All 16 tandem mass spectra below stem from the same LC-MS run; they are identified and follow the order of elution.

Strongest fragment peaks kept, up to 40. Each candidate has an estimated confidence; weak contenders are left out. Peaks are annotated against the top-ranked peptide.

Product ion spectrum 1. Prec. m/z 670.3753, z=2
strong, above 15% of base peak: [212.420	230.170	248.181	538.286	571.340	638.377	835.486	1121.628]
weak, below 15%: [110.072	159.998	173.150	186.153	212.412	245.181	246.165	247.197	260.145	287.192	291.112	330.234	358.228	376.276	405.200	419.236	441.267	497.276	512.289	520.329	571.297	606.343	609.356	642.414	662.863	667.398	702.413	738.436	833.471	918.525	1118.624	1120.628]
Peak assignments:
- 230.17: cleaved tag
- 287.19: b1
- 330.23: a2
- 358.23: b2
- 376.28: y1
- 441.27: b3-64
- 520.33: y3
- 609.36: b5-64
- 638.38: precursor-64^2+
- 667.40: y4
- 738.44: y5
- 835.49: y6
- 918.53: y7-64
Candidates:
* [TMT6plex]-GAM[Oxidation]PAFGSK[TMT6plex] (probable, 90%)
Calculated monoisotopic mass: 1338.7372 Da; Measured neutral mass: 1338.736 Da; Order taken from the database: G7-S8

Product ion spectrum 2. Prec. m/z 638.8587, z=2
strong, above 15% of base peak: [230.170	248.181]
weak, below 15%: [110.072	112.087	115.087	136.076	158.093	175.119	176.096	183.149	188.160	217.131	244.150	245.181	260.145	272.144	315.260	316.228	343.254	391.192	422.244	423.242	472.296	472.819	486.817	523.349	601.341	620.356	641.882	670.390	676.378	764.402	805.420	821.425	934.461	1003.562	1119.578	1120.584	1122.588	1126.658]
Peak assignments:
- 112.09: imm(R-17)
- 136.08: imm(Y)
- 158.09: y1-17
- 175.12: y1
- 230.17: cleaved tag
- 315.26: a1
- 343.25: b1
- 472.30: b2
- 601.34: b3
- 676.38: y6
- 764.40: b4
- 805.42: y7
- 821.43: b5
- 934.46: y8
Candidates:
* [TMT6plex]-IEEYGPIAR (probable, 90%)
Calculated monoisotopic mass: 1275.7026 Da; Measured neutral mass: 1275.703 Da; Order taken from the database: P6-A8

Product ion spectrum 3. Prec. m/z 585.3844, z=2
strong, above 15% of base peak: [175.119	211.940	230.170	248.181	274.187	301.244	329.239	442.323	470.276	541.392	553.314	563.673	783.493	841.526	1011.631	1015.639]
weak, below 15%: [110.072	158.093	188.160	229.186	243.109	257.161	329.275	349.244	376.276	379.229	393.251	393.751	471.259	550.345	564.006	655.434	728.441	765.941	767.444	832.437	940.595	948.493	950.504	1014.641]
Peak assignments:
- 158.09: y1-17
- 175.12: y1
- 230.17: cleaved tag
- 257.16: y2-17
- 274.19: y2
- 301.24: a1
- 329.24: b1
- 442.32: b2
- 541.39: b3
- 655.43: b4
- 728.44: y6
- 783.49: b5
- 841.53: y7
Candidates:
* [TMT6plex]-VIVNQIVR (secure, 99%)
Calculated monoisotopic mass: 1168.7495 Da; Measured neutral mass: 1168.754 Da; Order taken from the database: none

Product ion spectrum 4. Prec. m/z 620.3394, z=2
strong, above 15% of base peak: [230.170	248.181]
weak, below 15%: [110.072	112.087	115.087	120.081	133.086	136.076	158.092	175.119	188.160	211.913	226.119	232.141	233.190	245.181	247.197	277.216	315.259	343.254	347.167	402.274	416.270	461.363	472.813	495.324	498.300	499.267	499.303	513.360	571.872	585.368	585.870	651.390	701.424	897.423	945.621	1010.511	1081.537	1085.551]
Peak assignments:
- 112.09: imm(R-17)
- 136.08: imm(Y)
- 158.09: y1-17
- 175.12: y1
- 230.17: cleaved tag
- 315.26: a1
- 343.25: b1
- 513.36: b3
- 701.42: b5
- 897.42: y8
Candidates:
* [TMT6plex]-IGLMGYNSR (probable, 90%)
Calculated monoisotopic mass: 1238.6644 Da; Measured neutral mass: 1238.664 Da; Order taken from the database: G2-L3, M4-G5, Y6-S8

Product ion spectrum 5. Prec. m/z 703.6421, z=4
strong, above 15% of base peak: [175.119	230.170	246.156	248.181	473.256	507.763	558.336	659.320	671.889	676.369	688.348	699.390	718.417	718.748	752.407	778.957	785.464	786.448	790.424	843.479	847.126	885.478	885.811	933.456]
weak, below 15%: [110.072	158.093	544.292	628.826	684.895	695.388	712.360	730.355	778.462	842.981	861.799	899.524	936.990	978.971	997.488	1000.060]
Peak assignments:
- 158.09: y1-17
- 175.12: y1
- 230.17: cleaved tag
- 473.26: b2
- 507.76: b7^2+
- 544.29: b3
- 558.34: y5
- 628.83: b9^2+
- 659.32: b4
- 676.37: b15^3+
- 699.39: precursor-17^4+
- 718.42: y18^3+
- 718.75: y18^3+ iso1
- 730.36: b5
- 778.46: y13^2+
- 778.96: y13^2+ iso1
- 785.46: y7
- 842.98: y14^2+
- 843.48: y14^2+ iso1
- 899.52: y15^2+
- 997.49: b7-17
Candidates:
* [TMT6plex]-NEADAQRIEAGGK[TMT6plex]LDLNNIGVR (probable, 90%)
Calculated monoisotopic mass: 2810.5404 Da; Measured neutral mass: 2810.539 Da; Order taken from the database: N1-E2, Q6-R7, A10-D15, L16-N17, N18-V21

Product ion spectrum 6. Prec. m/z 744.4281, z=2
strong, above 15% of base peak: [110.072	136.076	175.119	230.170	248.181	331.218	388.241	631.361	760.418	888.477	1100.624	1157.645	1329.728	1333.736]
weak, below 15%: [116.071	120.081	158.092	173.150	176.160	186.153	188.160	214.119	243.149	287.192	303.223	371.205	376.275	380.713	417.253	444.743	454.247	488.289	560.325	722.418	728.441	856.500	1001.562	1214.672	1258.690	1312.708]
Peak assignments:
- 120.08: imm(F)
- 158.09: y1-17
- 175.12: y1
- 230.17: cleaved tag
- 303.22: a1
- 331.22: b1
- 371.21: y3-17
- 388.24: b2
- 728.44: y6
- 760.42: b5
- 856.50: y7
- 888.48: b6
- 1001.56: b7
- 1100.62: b8
- 1157.65: y10
- 1214.67: b9
Candidates:
* [TMT6plex]-TGPFQQIVNVR (secure, 99%)
Calculated monoisotopic mass: 1486.8459 Da; Measured neutral mass: 1486.842 Da; Order taken from the database: P3-F4

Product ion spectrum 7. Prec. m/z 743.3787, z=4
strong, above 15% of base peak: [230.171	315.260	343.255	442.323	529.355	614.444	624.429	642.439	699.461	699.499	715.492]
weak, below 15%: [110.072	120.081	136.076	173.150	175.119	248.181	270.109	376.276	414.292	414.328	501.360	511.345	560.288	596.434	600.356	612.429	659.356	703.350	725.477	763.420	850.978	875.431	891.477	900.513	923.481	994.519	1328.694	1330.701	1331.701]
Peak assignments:
- 110.07: imm(H)
- 120.08: imm(F)
- 136.08: imm(Y)
- 175.12: y1
- 230.17: cleaved tag
- 414.29: b2
- 560.29: y11-17^2+
- 600.36: b4
- 703.35: y14^2+
- 763.42: b5
- 875.43: y17-18^2+
- 891.48: b6
- 923.48: y8
- 994.52: y9
Candidates:
* [TMT6plex]-AIADYQQALQFSPGDAAAHNNLGNVR (probable, 90%)
Calculated monoisotopic mass: 2969.4947 Da; Measured neutral mass: 2969.486 Da; Order taken from the database: A1-I2, A3-D4, Q7-S12, P13-A17, H19-V25

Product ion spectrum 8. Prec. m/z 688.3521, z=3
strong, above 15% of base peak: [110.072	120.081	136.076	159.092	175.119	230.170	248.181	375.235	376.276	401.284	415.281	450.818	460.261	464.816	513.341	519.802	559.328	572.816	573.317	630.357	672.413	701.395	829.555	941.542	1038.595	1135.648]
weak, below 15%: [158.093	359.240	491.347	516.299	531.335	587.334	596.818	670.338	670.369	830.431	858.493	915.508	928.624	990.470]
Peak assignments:
- 158.09: y1-17
- 159.09: imm(W)
- 175.12: y1
- 230.17: cleaved tag
- 359.24: y3
- 460.26: b2
- 531.34: a3
- 559.33: b3
- 630.36: y6
- 672.41: b4
- 701.40: y7
- 830.43: y8
- 858.49: b5
- 990.47: y9
Candidates:
* [TMT6plex]-ETVLWTNC[Carbamidomethyl]EAAAEIAR (secure, 99%)
Calculated monoisotopic mass: 2062.0356 Da; Measured neutral mass: 2062.034 Da; Order taken from the database: E1-T2, T6-N7, A11-E13, I14-A15

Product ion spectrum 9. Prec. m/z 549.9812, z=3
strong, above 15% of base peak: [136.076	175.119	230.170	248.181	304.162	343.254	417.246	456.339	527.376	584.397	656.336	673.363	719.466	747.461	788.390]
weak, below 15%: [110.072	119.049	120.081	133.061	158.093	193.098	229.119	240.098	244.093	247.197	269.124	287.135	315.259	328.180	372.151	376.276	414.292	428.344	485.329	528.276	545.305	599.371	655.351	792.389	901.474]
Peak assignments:
- 136.08: imm(Y)
- 158.09: y1-17
- 175.12: y1
- 229.12: int LD
- 230.17: cleaved tag
- 244.09: int DQ
- 287.14: y2-17
- 304.16: y2
- 315.26: a1
- 328.18: y5-18^2+
- 343.25: b1
- 372.15: int DQQ
- 417.25: y3
- 428.34: a2
- 456.34: b2
- 527.38: b3
- 528.28: y4-17
- 545.31: y4
- 584.40: b4
- 655.35: y5-18
- 656.34: y5-17
- 673.36: y5
- 719.47: a5
- 747.46: b5
- 788.39: y6
- 901.47: y7
Candidates:
* [TMT6plex]-LIAGYLDQQLER (secure, 99%)
Calculated monoisotopic mass: 1646.9195 Da; Measured neutral mass: 1646.922 Da; Order taken from the database: none

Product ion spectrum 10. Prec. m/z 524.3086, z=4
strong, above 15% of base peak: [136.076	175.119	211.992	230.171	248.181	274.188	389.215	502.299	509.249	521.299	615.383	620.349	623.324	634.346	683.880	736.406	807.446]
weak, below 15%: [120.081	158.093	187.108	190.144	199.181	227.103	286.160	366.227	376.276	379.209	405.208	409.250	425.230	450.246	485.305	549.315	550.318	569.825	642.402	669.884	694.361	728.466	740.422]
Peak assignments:
- 158.09: y1-17
- 175.12: y1
- 227.10: int PE
- 230.17: cleaved tag
- 274.19: y2
- 389.22: y3
- 502.30: y4
- 521.30: b7^2+
- 569.83: b8^2+
- 615.38: y5
- 634.35: b9^2+
- 642.40: b4
- 683.88: b10^2+
- 728.47: y6
- 740.42: b11^2+
Candidates:
* [TMT6plex]-AILDRQDPEVLLIDVR (secure, 99%)
Calculated monoisotopic mass: 2093.2047 Da; Measured neutral mass: 2093.205 Da; Order taken from the database: A1-D4, R5-D7

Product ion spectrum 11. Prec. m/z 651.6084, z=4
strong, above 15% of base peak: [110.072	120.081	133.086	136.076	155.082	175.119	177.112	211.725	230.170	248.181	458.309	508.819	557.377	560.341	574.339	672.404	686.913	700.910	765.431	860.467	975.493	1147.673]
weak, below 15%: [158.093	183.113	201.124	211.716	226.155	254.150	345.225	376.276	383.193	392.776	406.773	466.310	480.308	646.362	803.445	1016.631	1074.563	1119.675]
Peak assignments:
- 120.08: imm(F)
- 155.08: int GP
- 158.09: y1-17
- 175.12: y1
- 230.17: cleaved tag
- 254.15: int PGV
- 345.23: y3
- 383.19: int PGVE
- 406.77: b4^2+
- 458.31: y4
- 480.31: b5^2+
- 508.82: b6^2+
- 557.38: y5
- 574.34: b7^2+
- 672.40: y6
- 700.91: b10^2+
- 765.43: b11^2+
- 803.45: y7
- 860.47: y8
- 975.49: y9
- 1016.63: b6
- 1074.56: y10
- 1119.68: a7
- 1147.67: b7
Candidates:
* [TMT6plex]-K[TMT6plex]GPAFGMPGVEVDGMDVLAVR (secure, 99%)
Calculated monoisotopic mass: 2602.4017 Da; Measured neutral mass: 2602.404 Da; Order taken from the database: K1-A4, P8-V10, A19-V20

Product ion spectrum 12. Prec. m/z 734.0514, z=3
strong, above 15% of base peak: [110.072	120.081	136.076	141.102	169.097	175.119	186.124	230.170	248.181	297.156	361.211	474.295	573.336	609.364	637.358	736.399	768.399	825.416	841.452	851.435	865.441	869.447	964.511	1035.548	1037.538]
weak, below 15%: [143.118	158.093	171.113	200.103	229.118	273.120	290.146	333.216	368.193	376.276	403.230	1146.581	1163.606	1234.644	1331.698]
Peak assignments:
- 136.08: imm(Y)
- 141.10: int PA-28
- 143.12: int AV-28
- 158.09: y1-17
- 169.10: int PA
- 171.11: int AV
- 175.12: y1
- 200.10: int AQ
- 229.12: int VE
- 230.17: cleaved tag
- 273.12: y2-17
- 290.15: y2
- 297.16: int PAQ
- 333.22: a1
- 361.21: b1
- 368.19: int PAQA
- 403.23: y3
- 474.30: b2
- 573.34: y5
- 609.36: a3
- 637.36: b3
- 736.40: y6
- 768.40: b4
- 841.45: a5
- 851.44: b5-18
- 865.44: y7
- 869.45: b5
- 964.51: y8
- 1035.55: y9
- 1037.54: b7
- 1146.58: y10-17
- 1163.61: y10
- 1234.64: y11
- 1331.70: y12
Candidates:
* [TMT6plex]-MLYMTPAQAVEYGLIDR (secure, 99%)
Calculated monoisotopic mass: 2199.1271 Da; Measured neutral mass: 2199.132 Da; Order taken from the database: G13-L14

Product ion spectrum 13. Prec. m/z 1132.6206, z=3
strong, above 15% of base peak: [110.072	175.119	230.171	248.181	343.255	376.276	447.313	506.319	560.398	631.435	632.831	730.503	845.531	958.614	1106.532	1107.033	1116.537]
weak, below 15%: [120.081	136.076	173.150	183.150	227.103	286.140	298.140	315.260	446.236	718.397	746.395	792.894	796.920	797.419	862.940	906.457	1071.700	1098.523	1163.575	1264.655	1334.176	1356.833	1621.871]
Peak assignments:
- 120.08: imm(F)
- 136.08: imm(Y)
- 230.17: cleaved tag
- 286.14: int GDI
- 315.26: a1
- 343.26: b1
- 376.28: y1
- 447.31: y2
- 506.32: b2
- 560.40: y3
- 631.44: y4
- 632.83: b8^2+
- 718.40: b4
- 730.50: y5
- 746.40: b10^2+
- 796.92: b11^2+
- 797.42: b11^2+ iso1
- 845.53: y6
- 958.61: y7
- 1071.70: y8
- 1106.53: b17^2+
- 1107.03: b17^2+ iso1
- 1264.66: b8
- 1356.83: y11
Candidates:
* [TMT6plex]-LYPDRQFDVQTMSTQGDIILDVALAK[TMT6plex] (secure, 99%)
Calculated monoisotopic mass: 3394.8212 Da; Measured neutral mass: 3394.840 Da; Order taken from the database: P3-D4, R5-D8, V9-Q10, M12-Q15, G16-D17

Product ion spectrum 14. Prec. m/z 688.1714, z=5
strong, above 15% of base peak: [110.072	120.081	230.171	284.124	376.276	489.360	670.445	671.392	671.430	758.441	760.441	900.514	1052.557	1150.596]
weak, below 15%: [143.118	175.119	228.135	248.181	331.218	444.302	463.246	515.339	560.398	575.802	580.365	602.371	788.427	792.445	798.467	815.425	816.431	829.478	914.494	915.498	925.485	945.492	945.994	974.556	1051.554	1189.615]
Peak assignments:
- 110.07: imm(H)
- 120.08: imm(F)
- 175.12: y1
- 228.14: int GLG
- 230.17: cleaved tag
- 284.12: int PAD
- 331.22: b1
- 463.25: y9^2+
- 575.80: y11^2+
- 758.44: b5
- 788.43: y8
- 829.48: b6
- 900.51: b7
- 925.49: y9
- 1150.60: y11
Candidates:
* [TMT6plex]-TWLGAAAPADLSSVGLGMVFLPQHGAEATIAR (probable, 90%)
Calculated monoisotopic mass: 3435.8176 Da; Measured neutral mass: 3435.821 Da; Order taken from the database: W2-A5, P8-L21, P22-Q23, G25-A31
Probable co-eluting peptide: [TMT6plex]-TLASSAVGGILDMIHHVEETAPLR [z=4] - b2 444.30, b3 515.34, b4 602.37, b6 760.44, y7 815.43, y8 914.49, y9 1051.55

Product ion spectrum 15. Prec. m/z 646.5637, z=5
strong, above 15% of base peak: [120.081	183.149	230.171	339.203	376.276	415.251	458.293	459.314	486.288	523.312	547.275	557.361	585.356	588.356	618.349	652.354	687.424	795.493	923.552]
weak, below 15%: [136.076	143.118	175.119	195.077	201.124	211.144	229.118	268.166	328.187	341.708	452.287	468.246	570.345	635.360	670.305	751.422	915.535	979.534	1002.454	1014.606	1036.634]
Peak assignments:
- 120.08: imm(F)
- 183.15: int PI-28
- 201.12: int DL-28
- 211.14: int PI
- 229.12: int DL
- 230.17: cleaved tag
- 268.17: int AVP
- 328.19: int IVD
- 339.20: int PIQ
- 376.28: y1
- 415.25: b2
- 452.29: int PIQI
- 458.29: a3
- 459.31: y2-64
- 468.25: int PIGAE
- 486.29: b3
- 523.31: y2
- 557.36: a4
- 585.36: b4
- 588.36: y3-64
- 652.35: y3
- 687.42: y4-64
- 751.42: y4
- 795.49: b6
- 915.54: y6-64
- 923.55: b7
- 979.53: y6
- 1014.61: y7-64
- 1036.63: b8
Candidates:
* [TMT6plex]-ANAVPIQIPIGAESDFQGIVDLVEM[Oxidation]K[TMT6plex] (probable, 90%)
Calculated monoisotopic mass: 3227.7517 Da; Measured neutral mass: 3227.782 Da; Order taken from the database: A1-N2, P5-I6, P9-V20, D21-L22

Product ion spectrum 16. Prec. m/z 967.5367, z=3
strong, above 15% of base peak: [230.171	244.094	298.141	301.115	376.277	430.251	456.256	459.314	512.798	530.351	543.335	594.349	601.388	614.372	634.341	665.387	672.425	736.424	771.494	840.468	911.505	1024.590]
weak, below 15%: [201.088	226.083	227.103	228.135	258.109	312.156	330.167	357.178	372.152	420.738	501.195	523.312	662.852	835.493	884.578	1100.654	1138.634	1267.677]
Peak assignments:
- 201.09: int EA
- 226.08: int NE-18
- 227.10: int PE
- 228.14: int LN
- 230.17: cleaved tag
- 244.09: int NE
- 258.11: int EGA
- 298.14: int APE
- 301.12: int NEG
- 312.16: int LSE-18
- 330.17: int LSE
- 357.18: int LNE
- 372.15: int NEGA
- 376.28: y1
- 430.25: b2
- 459.31: y2-64
- 523.31: y2
- 530.35: y3-64
- 543.34: b3
- 594.35: y3
- 601.39: y4-64
- 614.37: b4
- 665.39: y4
- 672.43: y5-64
- 736.42: y5
- 771.49: y6-64
- 835.49: y6
- 840.47: b6
- 884.58: y7-64
- 911.51: b7
- 1024.59: b8
- 1100.65: y9-64
- 1138.63: b9
- 1267.68: b10
Candidates:
* [TMT6plex]-AEIAPEALNEGAEVLSELVAAAM[Oxidation]K[TMT6plex] (probable, 90%)
Calculated monoisotopic mass: 2899.5618 Da; Measured neutral mass: 2899.588 Da; Order taken from the database: A1-E2, P5-E6, G11-L18

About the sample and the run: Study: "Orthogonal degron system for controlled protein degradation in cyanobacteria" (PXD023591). Sample species: Synechococcus elongatus PCC 7942 = FACHB-805. Conditions of this sample: strain: PCC 7942; method: TMT labelling, nanoLC-MS/MS Q Exactive HF-X, HCD DDA; mixed conditions: uninduced, 2 h induced, 4 h induced degron system (3 replicates each). Peptides were generated by digestion with trypsin.